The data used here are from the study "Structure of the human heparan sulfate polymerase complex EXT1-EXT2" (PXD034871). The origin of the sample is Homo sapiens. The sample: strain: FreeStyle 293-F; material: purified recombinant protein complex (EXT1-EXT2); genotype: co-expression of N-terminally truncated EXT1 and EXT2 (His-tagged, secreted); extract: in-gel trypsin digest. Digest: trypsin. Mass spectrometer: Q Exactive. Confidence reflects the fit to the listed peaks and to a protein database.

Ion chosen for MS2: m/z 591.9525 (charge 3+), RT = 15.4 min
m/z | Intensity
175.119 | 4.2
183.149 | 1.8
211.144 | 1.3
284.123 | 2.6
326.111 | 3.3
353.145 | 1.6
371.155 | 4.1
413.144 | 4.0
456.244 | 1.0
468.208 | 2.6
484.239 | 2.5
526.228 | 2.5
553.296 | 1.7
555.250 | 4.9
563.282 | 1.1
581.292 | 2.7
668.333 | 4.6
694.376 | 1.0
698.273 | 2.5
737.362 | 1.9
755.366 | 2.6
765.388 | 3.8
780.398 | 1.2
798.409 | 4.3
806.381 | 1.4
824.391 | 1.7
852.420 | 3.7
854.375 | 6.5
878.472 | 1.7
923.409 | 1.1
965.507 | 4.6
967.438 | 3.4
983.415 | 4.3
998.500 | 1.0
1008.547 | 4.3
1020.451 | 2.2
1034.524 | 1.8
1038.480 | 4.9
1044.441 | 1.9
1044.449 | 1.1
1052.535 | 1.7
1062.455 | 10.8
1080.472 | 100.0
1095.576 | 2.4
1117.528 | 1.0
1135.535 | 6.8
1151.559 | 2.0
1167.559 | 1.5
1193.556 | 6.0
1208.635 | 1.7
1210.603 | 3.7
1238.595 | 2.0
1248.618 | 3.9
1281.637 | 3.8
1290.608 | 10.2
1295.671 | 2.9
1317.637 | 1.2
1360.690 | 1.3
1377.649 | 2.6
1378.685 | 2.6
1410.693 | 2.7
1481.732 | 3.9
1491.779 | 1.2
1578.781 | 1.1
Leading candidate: LPADSPIPERGDLSC(+47.98)R
Match probability: 90%
PTMs: trioxidation on C15 | Theoretical neutral mass: 1772.8363 Da | Precursor mass error: -0.4 ppm | Intensity explained: 67% | Precursor neutral mass: 1772.836 Da | Residues the ladder does not order: L1-P2, A3-D4, G11-D12
Assignments: 1080.47 y9, 1062.46 y9-H2O, 1290.61 y11, 854.38 y7, 1193.56 y10, 555.25 int PERGD, 668.33 int PERGDL, 983.42 y8, 175.12 y1, 371.16 int PADS, 413.14 y3, 1248.62 b12, 326.11 y2, 581.29 b6, 468.21 int PADSP, 284.12 int PAD, 1377.65 y12, 698.27 y6, 526.23 y4, 484.24 b5, 183.15 a2, 553.30 a6, 211.14 b2, 563.28 b6-H2O, 456.24 a5, 694.38 b7